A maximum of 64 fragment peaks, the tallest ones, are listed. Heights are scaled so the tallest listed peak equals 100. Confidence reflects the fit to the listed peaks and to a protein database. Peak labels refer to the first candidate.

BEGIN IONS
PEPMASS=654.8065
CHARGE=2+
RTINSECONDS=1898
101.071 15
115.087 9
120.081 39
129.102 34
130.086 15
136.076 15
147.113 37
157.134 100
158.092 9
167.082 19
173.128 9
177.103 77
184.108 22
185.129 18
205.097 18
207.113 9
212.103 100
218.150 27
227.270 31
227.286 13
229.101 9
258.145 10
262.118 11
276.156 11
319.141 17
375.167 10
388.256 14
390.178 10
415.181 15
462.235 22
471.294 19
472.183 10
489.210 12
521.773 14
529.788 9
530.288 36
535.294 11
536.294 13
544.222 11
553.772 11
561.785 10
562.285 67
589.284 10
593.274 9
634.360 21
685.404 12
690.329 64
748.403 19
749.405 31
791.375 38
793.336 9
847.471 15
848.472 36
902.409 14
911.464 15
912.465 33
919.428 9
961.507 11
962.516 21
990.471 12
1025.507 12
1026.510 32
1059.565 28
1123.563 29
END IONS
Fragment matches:
y1 147.113
y2 276.156
y3 462.235
y4 593.274
y5 690.329
y6 791.375
y7 919.428
y8 990.471
b2 205.097
b3 319.141
b4 390.178
y1-H2O 129.102
y1-NH3 130.086
y2-H2O 258.145
y7-NH3 902.409
a2 177.103
internal PMW 415.181
internal PMWE 544.222
immonium Q 101.071
immonium F 120.081
Assignment: GFNAQTPMWEK
Confidence in the match: 99%
Modified residues: none | Precursor mass error: +1.2 ppm | Explained intensity: 33% | Cleavage: one end was not made by the enzyme

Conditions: Proteolysis was carried out with trypsin. Dissociation method: HCD.